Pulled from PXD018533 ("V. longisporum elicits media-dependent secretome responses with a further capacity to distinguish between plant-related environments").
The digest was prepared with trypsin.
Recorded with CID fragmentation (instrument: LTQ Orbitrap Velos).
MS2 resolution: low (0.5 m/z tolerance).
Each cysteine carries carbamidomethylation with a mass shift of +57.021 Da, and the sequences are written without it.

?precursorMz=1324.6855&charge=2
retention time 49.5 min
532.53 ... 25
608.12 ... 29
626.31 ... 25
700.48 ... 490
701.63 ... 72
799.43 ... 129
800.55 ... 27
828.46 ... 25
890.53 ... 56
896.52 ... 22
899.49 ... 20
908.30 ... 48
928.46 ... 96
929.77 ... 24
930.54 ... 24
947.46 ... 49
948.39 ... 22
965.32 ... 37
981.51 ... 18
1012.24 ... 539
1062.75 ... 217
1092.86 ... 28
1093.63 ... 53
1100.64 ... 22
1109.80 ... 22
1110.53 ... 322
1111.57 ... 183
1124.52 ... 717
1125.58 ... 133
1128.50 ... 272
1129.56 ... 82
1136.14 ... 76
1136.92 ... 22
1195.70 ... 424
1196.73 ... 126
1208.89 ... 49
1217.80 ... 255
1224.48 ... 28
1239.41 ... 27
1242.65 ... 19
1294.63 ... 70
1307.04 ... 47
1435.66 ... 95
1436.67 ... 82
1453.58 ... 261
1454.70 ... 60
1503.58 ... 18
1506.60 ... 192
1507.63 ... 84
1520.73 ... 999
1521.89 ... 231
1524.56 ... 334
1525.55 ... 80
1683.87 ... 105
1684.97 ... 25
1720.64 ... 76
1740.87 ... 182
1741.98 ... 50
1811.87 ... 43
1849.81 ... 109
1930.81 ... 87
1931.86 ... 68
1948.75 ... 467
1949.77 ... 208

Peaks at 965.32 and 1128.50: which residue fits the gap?
Gap 163.18: tyrosine (Y), residue mass 163.06.

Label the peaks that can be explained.
700.48 [y7], 799.43 [y8 +V], 928.46 [y9 +E], 1124.52 [y11 +PV], 1195.70 [y12 +A], 1294.63 [y13 +V], 1520.73 [y15 +PE], 1683.87 [y16 +Y], 1740.87 [y17 +G], 1811.87 [y18 +A], 1012.24 [y20++ +PN], 1062.75 [y21++ +T], 1136.14 [y22++ +F], 1217.80 [y23++ +Y], 626.31 [b5], 908.30 [b8 +PNA], 965.32 [b9 +G], 1128.50 [b10 +Y], 1453.58 [b13 +PEV], 1524.56 [b14 +A], 1720.64 [b16 +PV], 1849.81 [b17 +E], 1948.75 [b18 +V], 608.12 [b5-H2O], 890.53 [b8-H2O], 947.46 [b9-H2O], 1110.53 [b10-H2O], 1435.66 [b13-H2O], 1506.60 [b14-H2O], 1930.81 [b18-H2O], 1100.64 [a10], 701.63 [y7 M+1], 800.55 [y8 M+1], 1125.58 [y11 M+1], 1129.56 [b10 M+1], 1196.73 [y12 M+1], 1454.70 [b13 M+1], 1521.89 [y15 M+1], 1525.55 [b14 M+1], 1684.97 [y16 M+1], 1741.98 [y17 M+1], 1949.77 [b18 M+1]

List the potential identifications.
1. TIYFTPNAGYPEVAPVEVPAGQSIK - 0.99

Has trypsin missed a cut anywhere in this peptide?
None.

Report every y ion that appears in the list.
y7, y8, y9, y11, y12, y13, y15, y16, y17, y18, y20, y21, y22 and y23.

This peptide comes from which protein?
DNase1 protein (HYQ45_010410, A0A8I2ZIY0), residues 33 to 57 (other genes whose proteins hold it: 1).

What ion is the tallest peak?
The signal at m/z 1520.73 corresponds to y15, namely the last 15 residues (PEVAPVEVPAGQSIK), charge 1+.